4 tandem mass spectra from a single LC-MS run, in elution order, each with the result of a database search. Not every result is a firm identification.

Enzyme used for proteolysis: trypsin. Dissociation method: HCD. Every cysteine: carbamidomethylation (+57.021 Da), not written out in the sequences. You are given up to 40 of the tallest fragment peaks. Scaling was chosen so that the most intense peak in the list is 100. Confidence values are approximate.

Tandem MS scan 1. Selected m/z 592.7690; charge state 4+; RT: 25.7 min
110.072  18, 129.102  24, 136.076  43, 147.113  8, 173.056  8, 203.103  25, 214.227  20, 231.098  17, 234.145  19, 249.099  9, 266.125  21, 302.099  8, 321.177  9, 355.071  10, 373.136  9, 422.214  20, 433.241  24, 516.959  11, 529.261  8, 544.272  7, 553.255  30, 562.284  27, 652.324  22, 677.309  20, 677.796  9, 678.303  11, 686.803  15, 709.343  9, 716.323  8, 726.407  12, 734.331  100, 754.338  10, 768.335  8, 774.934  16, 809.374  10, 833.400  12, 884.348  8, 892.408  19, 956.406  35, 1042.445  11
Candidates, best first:
1) HQGVMVGM(ox)GQ(deam)KDSYVGDEAQSK 0.95
Molecular formula: C97H154N28O37S2 | Backbone bonds with an ion: 14 of 21
Annotated peaks: imm(H) 110.07, y1-H2O 129.10, imm(Y) 136.08, y1 147.11, internal-GD 173.06, y2 234.15, b2-NH3 249.10, b2 266.13, internal-GDE 302.10, internal-GDEA 373.14, b4 422.21, y4 433.24, y5-H2O 544.27, b5 553.26, y5 562.28, b6 652.32, y6 677.31, b13-H2O^2 677.80, b13-H2O^2 M+1 678.30, b13^2 686.80, b7 709.34, y7-H2O 716.32, y7 734.33, b14^2 768.34, y8 833.40, b10 1042.45

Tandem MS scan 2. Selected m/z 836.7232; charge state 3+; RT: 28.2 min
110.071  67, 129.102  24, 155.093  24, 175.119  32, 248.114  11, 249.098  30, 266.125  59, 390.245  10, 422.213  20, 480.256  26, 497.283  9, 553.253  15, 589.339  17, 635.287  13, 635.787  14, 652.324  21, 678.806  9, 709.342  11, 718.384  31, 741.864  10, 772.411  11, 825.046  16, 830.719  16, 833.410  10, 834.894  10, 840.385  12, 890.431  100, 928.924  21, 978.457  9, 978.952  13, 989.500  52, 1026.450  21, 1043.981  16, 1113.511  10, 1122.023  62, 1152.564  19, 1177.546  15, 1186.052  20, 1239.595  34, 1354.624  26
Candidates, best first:
1) HQGVMVGMGQ(deam)KDSYVGDEAQSKR 0.98
Molecular formula: C103H166N32O37S2 | Backbone bonds with an ion: 18 of 22
Annotated peaks: imm(H) 110.07, y1 175.12, b2-H2O 248.11, b2-NH3 249.10, b2 266.13, y3 390.25, b4 422.21, b5 553.25, y5 589.34, b12^2 635.29, b12^2 M+1 635.79, b6 652.32, b13^2 678.81, b7 709.34, y6 718.38, y13^2 741.86, parent-H2O^3 830.72, y7 833.41, y15^2 834.89, b8 840.39, y8 890.43, y17^2 928.92, y18^2 978.46, y18^2 M+1 978.95, y9 989.50, b10 1026.45, y19^2 1043.98, y21-NH3^2 1113.51, y21^2 1122.02, y10 1152.56, y22-NH3^2 1177.55, y22^2 1186.05, y11 1239.60, y12 1354.62

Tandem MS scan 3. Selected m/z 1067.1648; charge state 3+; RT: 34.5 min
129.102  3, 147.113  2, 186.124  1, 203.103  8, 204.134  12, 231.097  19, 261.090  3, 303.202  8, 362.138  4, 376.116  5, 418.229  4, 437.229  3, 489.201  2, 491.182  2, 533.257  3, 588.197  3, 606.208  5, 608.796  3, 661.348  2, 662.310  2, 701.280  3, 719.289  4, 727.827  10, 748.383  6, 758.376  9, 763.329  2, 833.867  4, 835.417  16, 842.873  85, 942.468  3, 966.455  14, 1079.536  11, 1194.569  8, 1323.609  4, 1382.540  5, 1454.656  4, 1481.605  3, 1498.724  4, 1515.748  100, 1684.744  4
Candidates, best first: unassigned

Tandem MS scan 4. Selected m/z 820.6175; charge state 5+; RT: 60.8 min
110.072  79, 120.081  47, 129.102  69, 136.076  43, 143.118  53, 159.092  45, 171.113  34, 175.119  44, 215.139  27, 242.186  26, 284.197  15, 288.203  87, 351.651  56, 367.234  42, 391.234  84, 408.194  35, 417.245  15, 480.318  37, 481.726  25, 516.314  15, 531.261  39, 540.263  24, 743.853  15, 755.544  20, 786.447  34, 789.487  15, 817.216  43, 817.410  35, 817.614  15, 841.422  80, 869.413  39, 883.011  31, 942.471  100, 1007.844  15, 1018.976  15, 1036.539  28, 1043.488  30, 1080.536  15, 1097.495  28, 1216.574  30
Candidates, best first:
1) GILTLKYPIEHGIITNWDDM(ox)EKIWHHTFYNELR 0.85
2) GILTLKYLIEHGIVDNWDDMEKIWHHTFYNELR 0.05
Different peptides fit this precursor.
Molecular formula: C190H280N48O52S | Backbone bonds with an ion: 9 of 32
Annotated peaks, taking the likeliest candidate: imm(H) 110.07, imm(F) 120.08, imm(Y) 136.08, a2 143.12, imm(W) 159.09, b2 171.11, y1 175.12, internal-LT 215.14, internal-LK 242.19, b3 284.20, y2 288.20, b4-H2O 367.23, y3 417.25, b5-H2O 480.32, y8-H2O^2 531.26, y8^2 540.26, b7 789.49, parent-NH3^5 817.22, parent-NH3^5 M+1 817.41, parent-NH3^5 M+2 817.61, y6 841.42, y7 942.47